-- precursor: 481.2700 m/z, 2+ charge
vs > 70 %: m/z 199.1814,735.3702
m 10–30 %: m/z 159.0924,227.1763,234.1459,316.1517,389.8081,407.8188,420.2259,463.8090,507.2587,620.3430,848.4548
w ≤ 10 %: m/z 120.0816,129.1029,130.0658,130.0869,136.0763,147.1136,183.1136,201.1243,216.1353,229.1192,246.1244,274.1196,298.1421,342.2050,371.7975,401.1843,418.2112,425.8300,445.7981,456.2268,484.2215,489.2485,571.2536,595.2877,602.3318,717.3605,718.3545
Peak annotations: 147.1136 [y1]; 234.1459 [y2]; 420.2259 [y3]; 507.2587 [y4]; 620.3430 [y5]; 735.3702 [y6]; 848.4548 [y7]; 227.1763 [b2]; 342.2050 [b3]; 129.1029 [y1-H2O]; 130.0869 [y1-NH3]; 216.1353 [y2-H2O]; 489.2485 [y4-H2O]; 602.3318 [y5-H2O]; 717.3605 [y6-H2O]; 199.1814 [a2]; 183.1136 [internal LS-H2O]; 201.1243 [internal LS]; 229.1192 [internal LD]; 246.1244 [internal SW-CO]; 274.1196 [internal SW]; 298.1421 [internal DLS-H2O]; 316.1517 [internal DLS]; 159.0924 [immonium W]
Assignment: LLDLSWSK [0.90]
Chemical formula: C45H72N10O13
Intensity explained: 79%
Source protein: WD repeat-containing protein 44 (WDR44, Q5JSH3)
Location: 610-617
Species: Homo sapiens
Precursor neutral mass: 960.525 Da
Order taken from the database: none

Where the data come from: Species of origin: Homo sapiens. Fragmentation by HCD.